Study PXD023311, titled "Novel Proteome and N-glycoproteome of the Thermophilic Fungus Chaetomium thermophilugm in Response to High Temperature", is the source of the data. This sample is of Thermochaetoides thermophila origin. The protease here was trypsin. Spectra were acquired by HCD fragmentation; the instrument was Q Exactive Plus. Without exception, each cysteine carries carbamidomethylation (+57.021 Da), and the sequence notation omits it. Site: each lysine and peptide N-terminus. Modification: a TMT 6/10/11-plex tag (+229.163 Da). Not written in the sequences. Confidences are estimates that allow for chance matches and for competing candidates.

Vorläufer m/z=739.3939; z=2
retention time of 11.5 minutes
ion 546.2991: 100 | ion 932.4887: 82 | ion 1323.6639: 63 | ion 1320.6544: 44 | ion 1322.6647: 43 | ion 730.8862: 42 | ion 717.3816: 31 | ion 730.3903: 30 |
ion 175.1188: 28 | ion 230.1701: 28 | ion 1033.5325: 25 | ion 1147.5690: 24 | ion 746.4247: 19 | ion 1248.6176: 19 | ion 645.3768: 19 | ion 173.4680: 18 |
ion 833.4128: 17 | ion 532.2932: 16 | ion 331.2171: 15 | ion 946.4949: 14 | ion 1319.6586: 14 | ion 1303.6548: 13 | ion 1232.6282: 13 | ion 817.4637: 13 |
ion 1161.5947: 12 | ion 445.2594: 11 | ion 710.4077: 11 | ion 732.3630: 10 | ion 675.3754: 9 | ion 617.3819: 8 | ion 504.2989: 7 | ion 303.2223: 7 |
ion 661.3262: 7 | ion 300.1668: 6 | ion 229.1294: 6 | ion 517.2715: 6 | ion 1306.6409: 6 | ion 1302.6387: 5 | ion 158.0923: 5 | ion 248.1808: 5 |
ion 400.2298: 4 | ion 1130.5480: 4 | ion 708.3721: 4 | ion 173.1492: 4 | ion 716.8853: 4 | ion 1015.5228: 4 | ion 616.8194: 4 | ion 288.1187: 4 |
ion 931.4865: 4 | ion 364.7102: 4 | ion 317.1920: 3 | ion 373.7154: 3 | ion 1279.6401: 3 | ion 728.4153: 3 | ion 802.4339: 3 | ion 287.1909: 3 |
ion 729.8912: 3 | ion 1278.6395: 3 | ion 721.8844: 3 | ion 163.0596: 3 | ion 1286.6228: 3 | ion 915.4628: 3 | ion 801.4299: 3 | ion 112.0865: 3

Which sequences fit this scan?
TNSLTADTQAAR
P(correct): 0.99

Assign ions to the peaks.
R-NH3 immonium	112.0865
y1-NH3	158.0923
y1	175.1188
y2-NH3	229.1294
whole tag	230.1701
internal TAD	288.1187
y3-NH3	300.1668
a1	303.2223
y3	317.1920
b1	331.2171
b2	445.2594
a3	504.2989
y10++	517.2715
b3	532.2932
y5	546.2991
a4	617.3819
b4	645.3768
y6	661.3262
b5-H2O	728.4153
precursor-H2O++	730.3903
precursor-NH3++	730.8862
y7	732.3630
b5	746.4247
b6	817.4637
y8	833.4128
b7-NH3	915.4628
b7	932.4887
y9	946.4949
b8-H2O	1015.5228
b8	1033.5325
y11-NH3	1130.5480
y11	1147.5690
b9	1161.5947
b10	1232.6282

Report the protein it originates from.
Phosphatidylserine decarboxylase proenzyme 1, mitochondrial (PSD1, G0SGZ1, Chaetomium thermophilum), residues 414 to 425.

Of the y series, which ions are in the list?
y1, y3, y5, y6, y7, y8, y9, y10 and y11.